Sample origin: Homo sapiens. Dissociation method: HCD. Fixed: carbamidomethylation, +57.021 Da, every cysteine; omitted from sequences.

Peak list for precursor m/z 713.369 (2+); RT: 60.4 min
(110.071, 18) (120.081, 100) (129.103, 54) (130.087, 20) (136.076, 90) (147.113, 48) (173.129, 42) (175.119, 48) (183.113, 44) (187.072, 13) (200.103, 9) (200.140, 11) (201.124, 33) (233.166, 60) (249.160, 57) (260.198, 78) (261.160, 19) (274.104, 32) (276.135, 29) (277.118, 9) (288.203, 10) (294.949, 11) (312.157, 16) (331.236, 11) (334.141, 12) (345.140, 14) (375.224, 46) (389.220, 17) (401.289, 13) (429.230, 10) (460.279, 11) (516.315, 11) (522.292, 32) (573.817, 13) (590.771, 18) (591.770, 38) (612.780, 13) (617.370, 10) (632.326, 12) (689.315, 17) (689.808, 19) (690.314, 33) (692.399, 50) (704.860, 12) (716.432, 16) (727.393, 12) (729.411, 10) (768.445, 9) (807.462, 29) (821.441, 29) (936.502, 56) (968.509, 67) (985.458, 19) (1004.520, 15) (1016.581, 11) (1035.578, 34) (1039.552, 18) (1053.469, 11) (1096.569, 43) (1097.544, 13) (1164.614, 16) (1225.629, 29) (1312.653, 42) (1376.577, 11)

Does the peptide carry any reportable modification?
Yes. Modification entry: deamidation on N11.

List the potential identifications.
ISEGAFEGLFN[Deamidated]LK
Probability correct: 0.99

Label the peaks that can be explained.
147.11: y1; 260.20: y2; 375.22: y3; 522.29: y4; 692.40: y6; 821.44: y7; 968.51: y8; 1039.55: y9; 1096.57: y10; 1312.65: y12; 201.12: b2; 129.10: y1-H2O; 130.09: y1-NH3; 183.11: b2-H2O; 312.16: b3-H2O; 173.13: a2; 704.86: precursor-NH3(2+); 187.07: int(EG); 233.17: int(LF-CO); 261.16: int(LF); 274.10: int(SEG); 276.14: int(GAF); 277.12: int(FE); 334.14: int(FEG); 345.14: int(SEGA); 120.08: immonium F

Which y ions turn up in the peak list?
y1, y2, y3, y4, y6, y7, y8, y9, y10 and y12.

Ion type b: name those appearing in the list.
b2.